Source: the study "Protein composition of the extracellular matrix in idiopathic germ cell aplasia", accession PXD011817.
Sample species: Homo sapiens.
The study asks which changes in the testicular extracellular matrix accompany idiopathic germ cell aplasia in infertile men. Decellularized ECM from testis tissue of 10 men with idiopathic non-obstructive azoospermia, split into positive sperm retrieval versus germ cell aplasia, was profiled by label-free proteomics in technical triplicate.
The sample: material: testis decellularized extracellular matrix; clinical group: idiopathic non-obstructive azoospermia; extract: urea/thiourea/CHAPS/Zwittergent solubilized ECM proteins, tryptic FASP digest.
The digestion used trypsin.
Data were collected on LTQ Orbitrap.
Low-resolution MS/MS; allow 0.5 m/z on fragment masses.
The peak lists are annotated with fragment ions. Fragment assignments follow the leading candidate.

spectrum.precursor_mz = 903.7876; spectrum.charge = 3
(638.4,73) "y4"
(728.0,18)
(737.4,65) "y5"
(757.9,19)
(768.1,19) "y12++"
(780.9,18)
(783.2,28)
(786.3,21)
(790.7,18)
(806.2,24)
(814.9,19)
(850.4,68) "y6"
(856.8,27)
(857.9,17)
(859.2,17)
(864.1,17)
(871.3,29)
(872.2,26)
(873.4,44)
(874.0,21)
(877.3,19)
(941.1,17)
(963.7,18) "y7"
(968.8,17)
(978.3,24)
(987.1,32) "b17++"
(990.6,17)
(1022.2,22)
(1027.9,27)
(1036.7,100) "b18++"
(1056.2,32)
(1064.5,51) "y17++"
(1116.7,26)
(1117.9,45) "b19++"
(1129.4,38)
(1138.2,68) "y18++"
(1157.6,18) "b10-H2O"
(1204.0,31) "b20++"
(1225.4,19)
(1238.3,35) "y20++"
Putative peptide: AYSLFSYNTQGRDNELLVYK[+43.0058]ER
Posterior probability: 40%
Neutral mass: 2708.341 Da